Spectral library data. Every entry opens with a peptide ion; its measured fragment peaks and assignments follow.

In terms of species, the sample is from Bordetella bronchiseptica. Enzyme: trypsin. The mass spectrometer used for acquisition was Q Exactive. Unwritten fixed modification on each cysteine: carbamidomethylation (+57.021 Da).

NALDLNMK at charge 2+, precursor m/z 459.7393
102.055 14
104.053 13 M immonium
104.489 13
104.496 9
110.072 5
113.072 29
115.050 6
115.087 6
120.081 29
124.040 7
129.103 30 y1-H2O
130.087 8 y1-NH3
141.066 57
141.102 8
147.113 32 y1
155.018 5
157.134 16
158.093 100 a2
169.060 8 b2-NH3
175.119 23
183.150 7
185.129 6
185.165 6
186.088 34 b2
195.113 10
201.124 26
201.141 6
215.139 37
217.133 14
218.096 10
223.108 6
228.135 11
229.118 23
237.123 15
240.135 13
243.135 22
245.643 5
249.758 5
254.151 6
265.118 8
278.154 32 y2
295.457 5
299.171 7 b3
334.560 5
343.161 23 int. DLN
354.413 5
375.169 17 y3-NH3
380.145 9
392.194 25 y3
407.709 8
417.940 5
417.989 9
473.250 9
490.278 22
505.280 30 y4
511.289 8
561.311 6
604.323 6
620.310 56 y5
675.358 43
685.419 6
733.390 19 y6
804.404 29
814.423 6
Est. probability: 0.99